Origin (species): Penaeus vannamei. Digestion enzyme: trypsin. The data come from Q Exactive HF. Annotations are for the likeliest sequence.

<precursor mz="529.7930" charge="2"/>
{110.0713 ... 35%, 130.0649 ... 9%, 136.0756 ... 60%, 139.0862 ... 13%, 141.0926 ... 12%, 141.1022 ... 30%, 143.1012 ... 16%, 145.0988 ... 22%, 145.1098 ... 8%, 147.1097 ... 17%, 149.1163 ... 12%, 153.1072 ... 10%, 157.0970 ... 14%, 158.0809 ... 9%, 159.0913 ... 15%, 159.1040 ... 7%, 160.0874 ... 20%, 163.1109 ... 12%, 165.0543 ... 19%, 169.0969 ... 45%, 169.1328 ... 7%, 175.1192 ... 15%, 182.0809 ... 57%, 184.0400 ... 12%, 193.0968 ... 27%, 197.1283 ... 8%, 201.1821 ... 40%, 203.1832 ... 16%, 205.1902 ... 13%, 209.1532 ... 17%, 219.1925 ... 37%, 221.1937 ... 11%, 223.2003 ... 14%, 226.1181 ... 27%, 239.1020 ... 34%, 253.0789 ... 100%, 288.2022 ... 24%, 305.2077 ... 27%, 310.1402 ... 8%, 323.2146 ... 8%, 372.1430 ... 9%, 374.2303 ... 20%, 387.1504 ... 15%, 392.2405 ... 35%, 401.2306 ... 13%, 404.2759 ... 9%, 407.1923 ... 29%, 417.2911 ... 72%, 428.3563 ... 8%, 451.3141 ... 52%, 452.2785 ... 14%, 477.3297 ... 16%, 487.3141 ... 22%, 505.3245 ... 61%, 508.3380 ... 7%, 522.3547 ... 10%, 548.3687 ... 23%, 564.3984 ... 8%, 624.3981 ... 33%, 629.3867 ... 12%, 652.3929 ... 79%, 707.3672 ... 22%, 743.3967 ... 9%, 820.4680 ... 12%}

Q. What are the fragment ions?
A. y1 (182.0809) | y2 (239.1020) | y3 (310.1402) | y4 (407.1923) | b1 (392.2405) | b2 (505.3245) | b3 (652.3929) | b2-H2O (487.3141) | a2 (477.3297) | a3 (624.3981) | internal PAG (226.1181) | immonium Y (136.0756)

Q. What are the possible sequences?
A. [iTRAQ8plex]-SLFPAGY
Estimated confidence: 0.99

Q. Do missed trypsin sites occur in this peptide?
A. None.

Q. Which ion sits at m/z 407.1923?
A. m/z 407.1923 is labelled y4, which refers to the last 4 residues (PAGY), charge 1+.